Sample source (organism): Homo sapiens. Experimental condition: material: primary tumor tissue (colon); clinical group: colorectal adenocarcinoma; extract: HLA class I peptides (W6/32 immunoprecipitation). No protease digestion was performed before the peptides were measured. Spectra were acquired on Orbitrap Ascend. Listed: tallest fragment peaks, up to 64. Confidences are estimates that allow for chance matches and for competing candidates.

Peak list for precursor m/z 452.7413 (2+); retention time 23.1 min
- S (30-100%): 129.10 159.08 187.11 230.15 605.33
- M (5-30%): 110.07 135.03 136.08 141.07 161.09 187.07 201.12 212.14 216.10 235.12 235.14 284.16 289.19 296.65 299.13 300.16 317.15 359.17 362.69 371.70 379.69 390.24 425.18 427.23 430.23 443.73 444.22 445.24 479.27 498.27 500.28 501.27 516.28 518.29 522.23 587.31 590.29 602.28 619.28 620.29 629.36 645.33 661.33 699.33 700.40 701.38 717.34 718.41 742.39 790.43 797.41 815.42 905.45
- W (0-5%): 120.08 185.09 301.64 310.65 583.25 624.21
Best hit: DALSQTKAA (confidence 0.99)
Formula: C37H65N11O15; Precursor error: +2.1 ppm; Bond coverage: 7 of 8; Protein match: Centrosome-associated protein 350 (CEP350, Q5VT06); Organism: Homo sapiens
Annotation: [(159.08, "a2"), (161.09, "y2"), (187.07, "b2"), (187.11, "y4-NH3^2"), (201.12, "internal LS"), (212.14, "internal TK-H2O"), (216.10, "internal SQ"), (230.15, "internal TK"), (289.19, "y3"), (299.13, "internal SQT-H2O"), (300.16, "b3"), (317.15, "internal SQT"), (390.24, "y4"), (430.23, "internal LSQT"), (443.73, "precursor-H2O^2"), (445.24, "internal SQTK"), (500.28, "y5-H2O"), (501.27, "y5-NH3"), (518.29, "y5"), (587.31, "y6-H2O"), (605.33, "y6"), (700.40, "y7-H2O"), (701.38, "y7-NH3"), (718.41, "y7"), (797.41, "b8-H2O"), (815.42, "b8")]
Likely also present: DATHPPPPA, charge 2, m/z 451.72; its peaks: y3 284.16, b4 425.18, b5 522.23, b6 619.28